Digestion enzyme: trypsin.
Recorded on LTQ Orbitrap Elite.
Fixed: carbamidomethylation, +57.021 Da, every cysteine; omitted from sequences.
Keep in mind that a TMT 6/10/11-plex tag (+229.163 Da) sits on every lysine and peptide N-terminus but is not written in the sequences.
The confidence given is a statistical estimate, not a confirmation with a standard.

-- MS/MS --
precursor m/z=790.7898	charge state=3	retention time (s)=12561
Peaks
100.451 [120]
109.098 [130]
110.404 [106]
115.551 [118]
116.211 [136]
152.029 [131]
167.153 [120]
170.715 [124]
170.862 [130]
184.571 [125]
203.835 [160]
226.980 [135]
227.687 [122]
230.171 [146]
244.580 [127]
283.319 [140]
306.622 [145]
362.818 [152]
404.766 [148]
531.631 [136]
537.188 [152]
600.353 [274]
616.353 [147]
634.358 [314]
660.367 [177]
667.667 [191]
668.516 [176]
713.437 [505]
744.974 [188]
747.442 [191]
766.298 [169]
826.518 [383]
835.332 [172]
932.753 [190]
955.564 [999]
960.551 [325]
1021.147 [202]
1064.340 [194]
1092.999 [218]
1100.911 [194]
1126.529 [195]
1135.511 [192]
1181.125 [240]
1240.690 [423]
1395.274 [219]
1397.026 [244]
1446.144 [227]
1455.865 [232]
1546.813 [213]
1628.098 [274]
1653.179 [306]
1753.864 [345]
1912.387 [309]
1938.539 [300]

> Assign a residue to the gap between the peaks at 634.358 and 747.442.
The interval measures 113.084 and matches leucine or isoleucine (L/I), residue mass 113.084.

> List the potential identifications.
QLELLEVEGVANVIEEK
Probability: 99%

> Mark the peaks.
230.171: tag ion; 600.353: b3; 616.353: y3-H2O; 634.358: y3; 713.437: b4; 747.442: y4; 826.518: b5; 955.564: b6; 960.551: y6; 1240.690: b9

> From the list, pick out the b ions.
b3, b4, b5, b6 and b9.